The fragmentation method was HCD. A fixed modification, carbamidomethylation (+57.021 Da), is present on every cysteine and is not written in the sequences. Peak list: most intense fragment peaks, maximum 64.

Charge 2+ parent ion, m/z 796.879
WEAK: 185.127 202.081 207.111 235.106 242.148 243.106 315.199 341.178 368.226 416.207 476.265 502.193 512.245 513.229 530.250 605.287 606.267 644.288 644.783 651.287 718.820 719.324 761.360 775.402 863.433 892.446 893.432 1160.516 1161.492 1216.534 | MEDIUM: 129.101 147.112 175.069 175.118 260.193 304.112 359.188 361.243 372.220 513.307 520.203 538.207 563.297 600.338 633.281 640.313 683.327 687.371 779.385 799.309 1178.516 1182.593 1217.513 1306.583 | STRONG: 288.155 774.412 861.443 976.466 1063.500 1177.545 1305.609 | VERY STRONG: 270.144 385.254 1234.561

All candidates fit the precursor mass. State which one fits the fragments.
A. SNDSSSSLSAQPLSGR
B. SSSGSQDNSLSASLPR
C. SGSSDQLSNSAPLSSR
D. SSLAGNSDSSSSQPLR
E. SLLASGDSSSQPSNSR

Chosen: D (SSLAGNSDSSSSQPLR). Matching b and y ions: 3 for A, 3 for B, 1 for C, 17 for D and 1 for E.

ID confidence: confident, 99%
Ion assignments: 175.069 (b2), 175.118 (y1), 185.127 (internal LA), 202.081 (internal NS), 242.148 (internal LAG), 243.106 (internal AGN), 270.144 (b3-H2O), 288.155 (b3), 341.178 (b4-H2O), 359.188 (b4), 368.226 (y3-NH3), 385.254 (y3), 416.207 (b5), 512.245 (b6-H2O), 513.229 (b6-NH3), 513.307 (y4), 530.250 (b6), 600.338 (y5), 644.288 (y13-H2O++), 644.783 (y13-NH3++), 687.371 (y6), 774.412 (y7), 861.443 (y8), 976.466 (y9), 1063.500 (y10), 1160.516 (y11-NH3), 1177.545 (y11), 1216.534 (y12-H2O), 1234.561 (y12), 1305.609 (y13)